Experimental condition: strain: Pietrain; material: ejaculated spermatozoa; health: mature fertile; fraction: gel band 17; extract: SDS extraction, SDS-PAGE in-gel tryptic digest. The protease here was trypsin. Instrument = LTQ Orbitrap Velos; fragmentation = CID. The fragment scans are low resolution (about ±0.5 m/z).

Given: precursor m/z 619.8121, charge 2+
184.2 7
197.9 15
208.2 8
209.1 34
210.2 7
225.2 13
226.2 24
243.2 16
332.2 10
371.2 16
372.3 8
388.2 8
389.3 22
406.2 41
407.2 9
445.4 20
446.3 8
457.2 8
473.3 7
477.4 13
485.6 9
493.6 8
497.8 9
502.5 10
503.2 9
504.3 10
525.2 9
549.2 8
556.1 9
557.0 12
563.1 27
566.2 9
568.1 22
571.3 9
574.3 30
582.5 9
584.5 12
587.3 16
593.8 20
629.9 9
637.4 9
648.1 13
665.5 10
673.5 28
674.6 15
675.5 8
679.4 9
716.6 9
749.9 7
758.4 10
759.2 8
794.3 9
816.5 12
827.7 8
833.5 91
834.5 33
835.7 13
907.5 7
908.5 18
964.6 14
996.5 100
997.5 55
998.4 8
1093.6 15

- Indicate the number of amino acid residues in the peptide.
  Peptide length = 10 residues.

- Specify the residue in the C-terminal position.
  K = lysine.

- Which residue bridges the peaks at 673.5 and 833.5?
  Gap of 160.0 observed, consistent with residue mass 160.0 for cysteine (C) with carbamidomethylation.

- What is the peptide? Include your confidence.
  {"NKYC(cam)VEINAK": 0.99}

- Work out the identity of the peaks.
  225.2 = b2-H2O | 226.2 = b2-NH3 | 243.2 = b2 | 332.2 = y3 | 388.2 = b3-H2O | 389.3 = b3-NH3 | 406.2 = b3 | 407.2 = b3+i | 549.2 = b4-NH3 | 563.1 = y9(2+) | 566.2 = b4 | 574.3 = y5 | 665.5 = b5 | 673.5 = y6 | 674.6 = y6+i | 794.3 = b6 | 833.5 = y7 | 834.5 = y7+i | 907.5 = b7 | 996.5 = y8 | 997.5 = y8+i

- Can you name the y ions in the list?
  y3, y5, y6, y7, y8 and y9.

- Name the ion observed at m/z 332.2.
  m/z 332.2 is assigned as y3, that is, the last 3 residues (NAK), charge 1+.

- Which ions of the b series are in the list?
  b2, b3, b4, b5, b6 and b7.

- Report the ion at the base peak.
  m/z 996.5, ion y8, the last 8 residues (YCVEINAK), charge 1+.